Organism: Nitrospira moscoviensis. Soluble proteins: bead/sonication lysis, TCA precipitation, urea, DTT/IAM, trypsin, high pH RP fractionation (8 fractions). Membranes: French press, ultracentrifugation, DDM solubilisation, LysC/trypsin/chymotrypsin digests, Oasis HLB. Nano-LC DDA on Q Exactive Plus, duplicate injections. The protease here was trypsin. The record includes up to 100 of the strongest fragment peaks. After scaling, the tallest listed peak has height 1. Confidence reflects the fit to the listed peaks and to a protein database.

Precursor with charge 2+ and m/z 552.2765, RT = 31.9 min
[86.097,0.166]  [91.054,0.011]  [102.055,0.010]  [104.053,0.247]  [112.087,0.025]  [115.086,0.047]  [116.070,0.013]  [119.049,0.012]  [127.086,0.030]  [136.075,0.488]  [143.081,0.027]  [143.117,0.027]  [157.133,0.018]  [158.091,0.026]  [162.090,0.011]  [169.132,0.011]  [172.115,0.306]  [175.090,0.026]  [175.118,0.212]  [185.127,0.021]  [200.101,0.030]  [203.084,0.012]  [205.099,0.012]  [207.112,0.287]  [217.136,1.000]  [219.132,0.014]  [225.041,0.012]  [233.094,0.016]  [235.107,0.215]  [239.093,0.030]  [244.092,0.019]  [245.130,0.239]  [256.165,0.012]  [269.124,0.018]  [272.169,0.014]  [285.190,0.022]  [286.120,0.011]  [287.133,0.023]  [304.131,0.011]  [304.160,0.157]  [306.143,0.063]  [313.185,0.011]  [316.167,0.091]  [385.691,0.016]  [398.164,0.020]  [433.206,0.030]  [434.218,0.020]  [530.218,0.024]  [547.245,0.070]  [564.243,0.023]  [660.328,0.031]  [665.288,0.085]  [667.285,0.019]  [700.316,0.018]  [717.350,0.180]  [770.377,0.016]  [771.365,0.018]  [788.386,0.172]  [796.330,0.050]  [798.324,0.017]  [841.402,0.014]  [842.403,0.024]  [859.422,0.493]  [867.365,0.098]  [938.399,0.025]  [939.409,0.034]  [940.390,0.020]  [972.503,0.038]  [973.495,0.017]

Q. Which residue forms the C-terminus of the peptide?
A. Residue: arginine (R).

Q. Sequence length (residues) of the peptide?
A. 10 residues.

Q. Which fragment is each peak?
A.
- 175.118: y1 +R
- 304.160: y2 +E
- 433.206: y3 +E
- 547.245: y4 +N
- 660.328: y5 +L
- 717.350: y6 +G
- 788.386: y7 +A
- 859.422: y8 +A
- 972.503: y9 +I
- 245.130: b2 +MI
- 316.167: b3 +A
- 158.091: y1-NH3
- 287.133: y2-NH3
- 530.218: y4-NH3
- 700.316: y6-NH3
- 770.377: y7-H2O
- 771.365: y7-NH3
- 385.691: y7-H2O^2+
- 842.403: y8-NH3
- 217.136: a2
- 115.086: internal AA-CO
- 143.081: internal AA
- 157.133: internal IA-CO
- 185.127: internal IA
- 200.101: internal AAG
- 244.092: internal NE
- 256.165: internal IAA
- 313.185: internal IAAG
- 86.097: immonium L/I
- 102.055: immonium E
- 104.053: immonium M
- 112.087: immonium R-NH3

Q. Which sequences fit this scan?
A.
* MIAAGLNEER: near certain, 99%
Probable second peptide in the scan: YAAMTMEER, charge 2, m/z 551.24; its peaks: b2 235.107, b3 306.143, y4 564.243, y5 665.288, y6 796.330, y7 867.365, y8 938.399